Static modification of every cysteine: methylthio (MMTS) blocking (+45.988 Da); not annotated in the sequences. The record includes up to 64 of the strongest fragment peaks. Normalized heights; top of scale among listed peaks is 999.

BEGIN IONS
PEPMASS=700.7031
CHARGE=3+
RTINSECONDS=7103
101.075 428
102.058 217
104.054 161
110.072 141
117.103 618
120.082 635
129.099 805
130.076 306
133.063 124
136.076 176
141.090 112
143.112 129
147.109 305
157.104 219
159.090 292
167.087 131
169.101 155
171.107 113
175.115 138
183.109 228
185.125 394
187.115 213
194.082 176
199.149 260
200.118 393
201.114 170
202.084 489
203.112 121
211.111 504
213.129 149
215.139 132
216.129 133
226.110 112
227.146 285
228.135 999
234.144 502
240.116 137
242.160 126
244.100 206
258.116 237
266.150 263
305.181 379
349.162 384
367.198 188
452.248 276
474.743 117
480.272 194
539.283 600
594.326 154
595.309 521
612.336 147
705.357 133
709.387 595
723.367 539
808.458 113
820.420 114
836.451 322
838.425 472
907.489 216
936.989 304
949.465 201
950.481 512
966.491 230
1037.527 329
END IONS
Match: VQPPATLDQLAQEGISFASK - 0.99
Elemental formula: C93H150N24O31
Calculated mass: 2099.0899 Da
Precursor mass error: -1.1 ppm
Matched intensity: 40%
Backbone bonds with an ion: 10 of 19
Measured neutral mass: 2099.087 Da
Stretches of unproven order: V1-Q2, P3-T6, L7-L10, G14-I15, S19-K20
Ions assigned: 234.144: y2, 305.181: y3, 452.248: y4, 539.283: y5, 709.387: y7, 838.425: y8, 966.491: y9, 1037.527: y10, 936.989: y18^2+, 228.135: b2, 594.326: b6, 820.420: y8-18, 949.465: y9-17, 474.743: y9-18^2+, 211.111: b2-17, 266.150: int. PPA, 367.198: int. PPAT, 595.309: int. PPATLD, 120.082: imm(F)

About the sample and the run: The origin of the sample is Solanum tuberosum. Sample details: material: tuber tissue. Proteolysis was carried out with trypsin. Which instrument? Q Exactive.